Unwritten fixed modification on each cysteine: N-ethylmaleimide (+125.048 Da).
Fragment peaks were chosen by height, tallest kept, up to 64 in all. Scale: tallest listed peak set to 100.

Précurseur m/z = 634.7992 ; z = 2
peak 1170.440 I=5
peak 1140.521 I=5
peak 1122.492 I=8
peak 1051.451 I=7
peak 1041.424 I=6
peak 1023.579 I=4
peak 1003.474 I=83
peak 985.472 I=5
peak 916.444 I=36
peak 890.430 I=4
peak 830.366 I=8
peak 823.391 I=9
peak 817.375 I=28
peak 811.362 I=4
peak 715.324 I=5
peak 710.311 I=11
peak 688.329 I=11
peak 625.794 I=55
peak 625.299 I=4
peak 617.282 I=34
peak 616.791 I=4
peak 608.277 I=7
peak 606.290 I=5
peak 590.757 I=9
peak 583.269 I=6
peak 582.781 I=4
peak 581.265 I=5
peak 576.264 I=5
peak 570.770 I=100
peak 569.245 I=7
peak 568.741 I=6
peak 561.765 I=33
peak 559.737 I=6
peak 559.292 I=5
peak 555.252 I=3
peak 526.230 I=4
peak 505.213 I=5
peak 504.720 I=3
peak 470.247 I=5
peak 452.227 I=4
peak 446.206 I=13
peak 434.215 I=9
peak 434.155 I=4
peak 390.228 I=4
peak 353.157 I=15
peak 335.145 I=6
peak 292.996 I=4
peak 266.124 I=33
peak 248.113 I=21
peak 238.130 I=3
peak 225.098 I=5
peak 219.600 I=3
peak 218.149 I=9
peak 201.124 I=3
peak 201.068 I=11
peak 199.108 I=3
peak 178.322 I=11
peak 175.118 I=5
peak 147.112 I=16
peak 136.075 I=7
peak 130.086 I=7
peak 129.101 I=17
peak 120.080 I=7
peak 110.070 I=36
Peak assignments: 147.112 is y1; 218.149 is y2; 446.206 is y3; 559.292 is y4; 688.329 is y5; 817.375 is y6; 916.444 is y7; 1003.474 is y8; 1140.521 is y9; 570.770 is y9^2; 606.290 is y10^2; 266.124 is b3; 353.157 is b4; 452.227 is b5; 581.265 is b6; 710.311 is b7; 823.391 is b8; 1051.451 is b9; 526.230 is b9^2; 1122.492 is b10; 129.101 is y1-18; 130.086 is y1-17; 201.124 is y2-17; 985.472 is y8-18; 561.765 is y9-18^2; 248.113 is b3-18; 335.145 is b4-18; 434.215 is b5-18; 238.130 is a3; 625.794 is precursor-18^2; 225.098 is internal-HS; 110.070 is Imm-H
Peptide call: GAHSVEELCAK (almost certain, 99%)
Modifications: only the fixed ones
Chemical formula: C53H85N15O19S
Calculated monoisotopic mass: 1267.5867 Da
Mass error: -2.2 ppm
Matched intensity: 75%
Bond coverage: 10 of 10
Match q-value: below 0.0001
Precursor neutral mass: 1267.584 Da
Peptide ends: one end was not made by the enzyme

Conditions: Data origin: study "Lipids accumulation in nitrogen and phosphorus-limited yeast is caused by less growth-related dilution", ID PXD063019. Species in the dataset: Yarrowia lipolytica and Rhodotorula toruloides. Conditions of this sample: strain: IFO0880; material: cells; method: label-free data-dependent acquisition, Orbitrap Fusion Lumos. The sample was digested using trypsin. Fragmentation = HCD.